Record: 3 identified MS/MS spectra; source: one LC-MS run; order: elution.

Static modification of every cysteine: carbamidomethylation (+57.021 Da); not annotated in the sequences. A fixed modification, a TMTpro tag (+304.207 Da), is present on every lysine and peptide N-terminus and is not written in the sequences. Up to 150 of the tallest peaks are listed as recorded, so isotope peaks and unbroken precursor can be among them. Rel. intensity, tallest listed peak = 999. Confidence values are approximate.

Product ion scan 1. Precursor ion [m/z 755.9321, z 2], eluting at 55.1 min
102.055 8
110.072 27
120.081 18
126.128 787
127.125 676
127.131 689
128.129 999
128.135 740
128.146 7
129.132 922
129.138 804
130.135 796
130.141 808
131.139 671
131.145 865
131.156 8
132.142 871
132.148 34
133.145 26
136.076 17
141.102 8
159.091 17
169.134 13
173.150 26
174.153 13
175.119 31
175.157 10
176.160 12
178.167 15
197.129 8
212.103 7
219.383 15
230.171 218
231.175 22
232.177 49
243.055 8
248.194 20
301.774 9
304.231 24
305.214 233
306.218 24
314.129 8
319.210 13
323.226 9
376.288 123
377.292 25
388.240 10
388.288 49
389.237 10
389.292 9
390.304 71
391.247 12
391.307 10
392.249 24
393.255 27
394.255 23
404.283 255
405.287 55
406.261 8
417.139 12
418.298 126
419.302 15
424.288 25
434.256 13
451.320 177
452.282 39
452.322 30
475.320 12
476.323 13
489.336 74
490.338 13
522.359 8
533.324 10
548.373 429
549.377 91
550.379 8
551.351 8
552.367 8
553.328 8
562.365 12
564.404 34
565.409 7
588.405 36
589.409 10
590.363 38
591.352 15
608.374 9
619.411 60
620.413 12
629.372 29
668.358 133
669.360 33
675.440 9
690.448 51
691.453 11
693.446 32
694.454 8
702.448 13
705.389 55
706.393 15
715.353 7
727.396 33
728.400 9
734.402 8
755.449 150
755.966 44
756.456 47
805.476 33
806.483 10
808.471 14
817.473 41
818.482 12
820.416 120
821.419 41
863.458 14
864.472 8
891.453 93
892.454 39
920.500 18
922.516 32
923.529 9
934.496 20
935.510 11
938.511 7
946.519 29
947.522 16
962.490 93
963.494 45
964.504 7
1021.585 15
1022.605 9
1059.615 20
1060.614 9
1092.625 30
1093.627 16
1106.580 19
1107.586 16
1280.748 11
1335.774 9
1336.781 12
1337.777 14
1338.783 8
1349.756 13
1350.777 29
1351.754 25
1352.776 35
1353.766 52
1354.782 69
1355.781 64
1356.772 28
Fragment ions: 126.128 reporter, 127.125 reporter, 127.131 reporter, 128.129 reporter, 128.135 reporter, 129.132 reporter, 129.138 reporter, 130.135 reporter, 130.141 reporter, 131.139 reporter, 131.145 reporter, 132.142 reporter, 132.148 reporter, 133.145 reporter, 159.091 imm. W, 305.214 whole tag, 306.218 whole tag isotope, 376.288 a1, 377.292 a1 isotope, 404.283 b1, 405.287 b1 isotope, 417.139 int(WDD), 451.320 y1, 452.322 y1 isotope, 548.373 y2, 549.377 y2 isotope, 550.379 y2 2nd isotope, 562.365 a2, 590.363 b2, 619.411 y3, 620.413 y3 isotope, 690.448 y4, 691.453 y4 isotope, 705.389 b3, 706.393 b3 isotope, 805.476 y5, 806.483 y5 isotope, 820.416 b4, 821.419 b4 isotope, 863.458 a5, 891.453 b5, 892.454 b5 isotope, 920.500 y6, 934.496 a6, 962.490 b6, 963.494 b6 isotope, 964.504 b6 2nd isotope, 1106.580 y7, 1107.586 y7 isotope
Putative peptide: VWDDAAPK via the M+1 peak
Estimated probability: 99%
Monoisotopic mass: 1508.8484 Da
Share of listed intensity explained: 82%
Bonds covered: 7 of 7
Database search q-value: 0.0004
Order not fixed by the main ion series: none

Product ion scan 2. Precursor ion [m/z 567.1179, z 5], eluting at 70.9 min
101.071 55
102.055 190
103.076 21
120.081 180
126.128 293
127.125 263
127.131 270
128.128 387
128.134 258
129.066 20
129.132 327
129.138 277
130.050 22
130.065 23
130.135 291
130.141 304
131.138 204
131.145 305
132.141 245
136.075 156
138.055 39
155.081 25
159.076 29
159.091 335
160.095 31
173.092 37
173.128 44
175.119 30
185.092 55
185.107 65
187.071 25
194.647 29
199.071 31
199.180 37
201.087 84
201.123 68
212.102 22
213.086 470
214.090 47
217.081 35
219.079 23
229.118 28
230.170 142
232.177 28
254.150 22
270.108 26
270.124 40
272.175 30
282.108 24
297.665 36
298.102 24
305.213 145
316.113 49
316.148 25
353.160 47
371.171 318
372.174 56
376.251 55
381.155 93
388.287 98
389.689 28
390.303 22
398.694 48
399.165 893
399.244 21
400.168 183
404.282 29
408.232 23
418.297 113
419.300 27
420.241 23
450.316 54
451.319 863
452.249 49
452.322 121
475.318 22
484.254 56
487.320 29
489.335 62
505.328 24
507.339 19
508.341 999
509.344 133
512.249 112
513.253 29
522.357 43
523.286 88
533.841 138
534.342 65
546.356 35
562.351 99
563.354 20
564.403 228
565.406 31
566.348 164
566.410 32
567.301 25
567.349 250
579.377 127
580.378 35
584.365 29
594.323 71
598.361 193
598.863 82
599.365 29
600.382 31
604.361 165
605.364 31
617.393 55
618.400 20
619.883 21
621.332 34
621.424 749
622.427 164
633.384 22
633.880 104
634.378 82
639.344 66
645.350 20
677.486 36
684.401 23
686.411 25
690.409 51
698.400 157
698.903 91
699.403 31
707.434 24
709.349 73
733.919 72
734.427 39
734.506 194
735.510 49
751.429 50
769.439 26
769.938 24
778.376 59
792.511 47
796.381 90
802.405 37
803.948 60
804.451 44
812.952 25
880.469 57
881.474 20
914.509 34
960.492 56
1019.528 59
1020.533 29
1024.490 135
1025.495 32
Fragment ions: 101.071 imm. Q, 102.055 imm. E, 126.128 reporter, 127.125 reporter, 127.131 reporter, 128.128 reporter, 128.134 reporter, 129.132 reporter, 129.138 reporter, 130.135 reporter, 130.141 reporter, 131.138 reporter, 131.145 reporter, 132.141 reporter, 298.102 int(AED-H2O), 305.213 whole tag, 316.113 int(AED), 390.303 a1, 418.297 b1, 419.300 b1 isotope, 451.319 y1, 452.322 y1 isotope, 487.320 b2-H2O, 505.328 b2, 533.841 b4^2, 534.342 b4^2 isotope, 562.351 y2-NH3, 563.354 y2-NH3 isotope, 579.377 y2, 580.378 y2 isotope, 598.361 b5^2, 598.863 b5^2 isotope, 599.365 b5^2 2nd isotope, 633.384 int(KEA), 633.880 b6^2, 634.378 b6^2 isotope, 690.409 y3-NH3, 698.400 b7^2, 698.903 b7^2 isotope, 699.403 b7^2 2nd isotope, 707.434 y3, 733.919 b8^2, 734.427 b8^2 isotope, 769.439 b9^2, 769.938 b9^2 isotope, 803.948 b10-H2O^2, 804.451 b10-H2O^2 isotope, 812.952 b10^2
Putative peptide: LSEKEAEAASLAEDAQQK via the M+1 peak
Estimated probability: 99%
Monoisotopic mass: 2829.5542 Da
Share of listed intensity explained: 42%
Bonds covered: 12 of 17
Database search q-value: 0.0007
Order not fixed by the main ion series: E3-K4, L11-A15

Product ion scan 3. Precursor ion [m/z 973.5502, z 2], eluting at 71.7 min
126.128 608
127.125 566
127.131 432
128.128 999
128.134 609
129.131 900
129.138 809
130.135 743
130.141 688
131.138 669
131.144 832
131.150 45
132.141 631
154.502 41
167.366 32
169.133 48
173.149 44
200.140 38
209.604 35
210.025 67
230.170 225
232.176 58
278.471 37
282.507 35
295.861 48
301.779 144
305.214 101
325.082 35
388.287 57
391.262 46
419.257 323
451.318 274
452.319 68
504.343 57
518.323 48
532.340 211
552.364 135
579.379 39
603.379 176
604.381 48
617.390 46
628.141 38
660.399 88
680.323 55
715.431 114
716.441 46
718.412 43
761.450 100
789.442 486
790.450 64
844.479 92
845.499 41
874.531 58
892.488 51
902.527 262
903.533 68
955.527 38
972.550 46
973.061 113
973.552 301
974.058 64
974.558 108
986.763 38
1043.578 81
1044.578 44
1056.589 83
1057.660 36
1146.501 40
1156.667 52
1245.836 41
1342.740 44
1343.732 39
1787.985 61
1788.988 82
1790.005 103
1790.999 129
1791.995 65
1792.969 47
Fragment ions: 126.128 reporter, 127.125 reporter, 127.131 reporter, 128.128 reporter, 128.134 reporter, 129.131 reporter, 129.138 reporter, 130.135 reporter, 130.141 reporter, 131.138 reporter, 131.144 reporter, 131.150 reporter, 132.141 reporter, 305.214 whole tag, 391.262 a1, 419.257 b1, 451.318 y1, 452.319 y1 isotope, 504.343 a2, 532.340 b2, 552.364 y2, 603.379 b3, 604.381 b3 isotope, 660.399 b4, 715.431 y3, 716.441 y3 isotope, 761.450 a5, 789.442 b5, 790.450 b5 isotope, 844.479 y4, 874.531 a6, 902.527 b6, 903.533 b6 isotope, 1043.578 y6, 1044.578 y6 isotope
Putative peptide: NLAGEIAQEYTK via the M+1 peak
Estimated probability: 99%
Monoisotopic mass: 1944.0813 Da
Share of listed intensity explained: 80%
Bonds covered: 10 of 11
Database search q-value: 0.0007
Order not fixed by the main ion series: A7-Q8

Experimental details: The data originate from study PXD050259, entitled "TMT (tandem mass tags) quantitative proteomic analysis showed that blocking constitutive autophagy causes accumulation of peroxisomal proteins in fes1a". The sample was obtained from Arabidopsis thaliana. Experimental condition: material: seedlings; medium: MS solid medium. The sample was digested using trypsin. The instrument in this experiment was Q Exactive HF; ions were fragmented by HCD.